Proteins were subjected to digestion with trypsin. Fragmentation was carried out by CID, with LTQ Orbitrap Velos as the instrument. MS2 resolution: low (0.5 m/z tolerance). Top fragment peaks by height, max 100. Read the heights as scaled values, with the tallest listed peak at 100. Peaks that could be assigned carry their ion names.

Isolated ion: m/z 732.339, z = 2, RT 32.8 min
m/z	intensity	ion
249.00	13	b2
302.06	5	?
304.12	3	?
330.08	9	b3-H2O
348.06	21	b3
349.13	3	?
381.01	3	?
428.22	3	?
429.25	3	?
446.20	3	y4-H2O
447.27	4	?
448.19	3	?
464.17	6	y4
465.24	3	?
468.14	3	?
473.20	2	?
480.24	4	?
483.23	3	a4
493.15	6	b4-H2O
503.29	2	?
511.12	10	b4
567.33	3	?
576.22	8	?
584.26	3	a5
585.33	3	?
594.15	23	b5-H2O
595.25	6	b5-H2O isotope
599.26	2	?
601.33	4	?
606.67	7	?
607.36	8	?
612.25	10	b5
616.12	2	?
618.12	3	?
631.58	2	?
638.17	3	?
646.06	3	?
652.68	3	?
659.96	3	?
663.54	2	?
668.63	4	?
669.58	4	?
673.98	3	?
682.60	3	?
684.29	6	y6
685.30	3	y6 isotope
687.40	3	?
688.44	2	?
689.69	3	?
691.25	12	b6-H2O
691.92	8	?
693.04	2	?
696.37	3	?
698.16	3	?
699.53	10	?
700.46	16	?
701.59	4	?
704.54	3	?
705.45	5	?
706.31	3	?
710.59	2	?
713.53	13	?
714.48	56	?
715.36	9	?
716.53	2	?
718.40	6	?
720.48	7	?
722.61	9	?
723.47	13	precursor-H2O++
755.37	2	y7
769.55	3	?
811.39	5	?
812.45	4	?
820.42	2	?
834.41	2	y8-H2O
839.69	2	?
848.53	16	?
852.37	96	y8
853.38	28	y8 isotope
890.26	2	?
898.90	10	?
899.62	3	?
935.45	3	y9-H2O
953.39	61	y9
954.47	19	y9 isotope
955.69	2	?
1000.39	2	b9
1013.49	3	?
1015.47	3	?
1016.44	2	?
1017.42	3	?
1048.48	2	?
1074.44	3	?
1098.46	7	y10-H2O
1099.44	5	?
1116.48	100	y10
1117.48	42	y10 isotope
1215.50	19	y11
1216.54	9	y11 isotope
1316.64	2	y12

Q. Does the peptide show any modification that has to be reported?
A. Yes. Modification(s): oxidation on M1.

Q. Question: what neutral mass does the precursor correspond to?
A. Subtract 1.00728 from the m/z and multiply the result by 2: 1462.663 Da.

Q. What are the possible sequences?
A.
- M[Oxidation]TVYTPAGYETSK	0.99

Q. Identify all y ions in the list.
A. y4, y6, y7, y8, y9, y10, y11 and y12.